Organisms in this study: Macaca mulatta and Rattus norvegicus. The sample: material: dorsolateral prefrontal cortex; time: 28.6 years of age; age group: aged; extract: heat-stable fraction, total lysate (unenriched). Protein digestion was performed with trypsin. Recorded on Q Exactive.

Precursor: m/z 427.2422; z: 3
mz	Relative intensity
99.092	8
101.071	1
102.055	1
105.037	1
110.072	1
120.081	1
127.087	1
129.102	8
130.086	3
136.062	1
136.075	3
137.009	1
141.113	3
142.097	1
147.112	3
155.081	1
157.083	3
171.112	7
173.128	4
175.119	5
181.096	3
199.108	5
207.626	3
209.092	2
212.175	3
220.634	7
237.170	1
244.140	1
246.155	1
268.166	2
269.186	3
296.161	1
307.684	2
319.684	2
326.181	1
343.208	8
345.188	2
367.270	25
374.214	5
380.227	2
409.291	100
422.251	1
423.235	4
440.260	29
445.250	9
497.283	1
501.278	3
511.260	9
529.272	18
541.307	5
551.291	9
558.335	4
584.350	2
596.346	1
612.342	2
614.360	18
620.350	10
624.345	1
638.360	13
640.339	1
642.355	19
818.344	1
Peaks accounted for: 440.260 -> y(4); 642.355 -> b(6); 529.272 -> b(5); 614.360 -> a(6); 638.360 -> y(6); 620.350 -> y(6)-H2O; 511.260 -> b(5)-H2O; 343.208 -> y(3); 220.634 -> y(4) 2+; 541.307 -> y(5); 175.119 -> y(1); 423.235 -> y(4)-NH3; 501.278 -> a(5); 345.188 -> b(3); 319.684 -> y(6) 2+; 244.140 -> b(2); 326.181 -> y(3)-NH3; 422.251 -> y(4)-H2O; 246.155 -> y(2); 296.161 -> int. PTP; 624.345 -> b(6)-H2O
Shortlist:
1. SRTPSLPTPPAR [0.99]
Modifications: none
Chemical formula: C55H94N18O17
Mass error: +0.3 ppm
Cleavages seen: 9 of 11
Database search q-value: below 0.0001
Protein match: Microtubule-associated protein tau (MAPT, P57786)
Location: 228-239
Protein's organism: Macaca mulatta